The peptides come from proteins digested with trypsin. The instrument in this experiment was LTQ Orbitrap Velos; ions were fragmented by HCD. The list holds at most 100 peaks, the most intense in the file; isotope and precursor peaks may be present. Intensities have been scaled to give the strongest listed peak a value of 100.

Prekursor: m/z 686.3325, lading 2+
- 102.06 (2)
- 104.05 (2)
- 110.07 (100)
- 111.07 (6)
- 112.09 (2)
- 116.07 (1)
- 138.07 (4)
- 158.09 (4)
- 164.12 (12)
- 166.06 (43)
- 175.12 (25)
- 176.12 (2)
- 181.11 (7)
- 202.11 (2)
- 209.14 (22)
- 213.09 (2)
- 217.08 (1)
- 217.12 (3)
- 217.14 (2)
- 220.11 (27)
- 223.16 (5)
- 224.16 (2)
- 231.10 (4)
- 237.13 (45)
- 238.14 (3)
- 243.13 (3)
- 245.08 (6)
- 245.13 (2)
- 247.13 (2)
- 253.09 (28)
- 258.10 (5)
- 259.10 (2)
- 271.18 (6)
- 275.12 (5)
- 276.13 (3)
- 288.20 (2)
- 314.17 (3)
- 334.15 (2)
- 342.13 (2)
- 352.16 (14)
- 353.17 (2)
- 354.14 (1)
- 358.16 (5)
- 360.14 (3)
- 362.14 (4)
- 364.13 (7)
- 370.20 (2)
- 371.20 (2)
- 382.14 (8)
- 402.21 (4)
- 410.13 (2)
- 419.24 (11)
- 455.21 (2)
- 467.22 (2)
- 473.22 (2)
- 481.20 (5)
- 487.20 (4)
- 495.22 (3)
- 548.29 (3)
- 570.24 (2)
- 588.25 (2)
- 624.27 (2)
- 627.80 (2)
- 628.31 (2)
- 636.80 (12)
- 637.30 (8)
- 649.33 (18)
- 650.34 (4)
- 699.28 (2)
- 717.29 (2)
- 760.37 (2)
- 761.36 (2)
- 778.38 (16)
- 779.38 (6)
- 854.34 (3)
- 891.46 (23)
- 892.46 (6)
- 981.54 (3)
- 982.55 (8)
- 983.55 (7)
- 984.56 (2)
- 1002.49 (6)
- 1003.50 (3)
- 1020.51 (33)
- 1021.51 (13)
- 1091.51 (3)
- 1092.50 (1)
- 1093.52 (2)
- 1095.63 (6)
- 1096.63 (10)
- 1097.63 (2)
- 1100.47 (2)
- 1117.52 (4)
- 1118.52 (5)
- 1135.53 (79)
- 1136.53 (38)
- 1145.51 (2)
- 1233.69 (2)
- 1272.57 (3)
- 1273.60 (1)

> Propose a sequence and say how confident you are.
VHDELETEMLR
Assignment confidence: 0.99

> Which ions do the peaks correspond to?
110.07 → imm(H)
1135.53 → y9
237.13 → b2
1136.53 → y9 M+1
1020.51 → y8
253.09 → int. HD
175.12 → y1
891.46 → y7
209.14 → a2
649.33 → y5
778.38 → y6
352.16 → b3
1021.51 → y8 M+1
636.80 → y10++
419.24 → y3
637.30 → y10++ M+1
382.14 → int. HDE
364.13 → int. HDE-H2O
892.46 → y7 M+1
271.18 → y2-NH3
111.07 → imm(H) M+1
245.08 → int. DE
1002.49 → y8-H2O
779.38 → y6 M+1
481.20 → b4
358.16 → int. DEL
158.09 → y1-NH3
402.21 → y3-NH3
231.10 → int. ET
650.34 → y5 M+1
1117.52 → y9-H2O
362.14 → int. TEM
487.20 → int. DELE
548.29 → y4
238.14 → b2 M+1
243.13 → int. EL
1003.50 → y8-H2O M+1
360.14 → int. ETE
288.20 → y2
760.37 → y6-H2O
102.06 → imm(E)
627.80 → y10-H2O++
217.14 → int. ML-CO
112.09 → imm(R-NH3)
473.22 → int. ELET
104.05 → imm(M)
245.13 → int. ML
353.17 → b3 M+1
342.13 → int. ETE-H2O
213.09 → int. ET-H2O
217.08 → int. DE-CO

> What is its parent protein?
Glutamate dehydrogenase (FQA18_18380, A0A558FVQ2), residues 379 to 389; number of other genes with the same peptide: 2.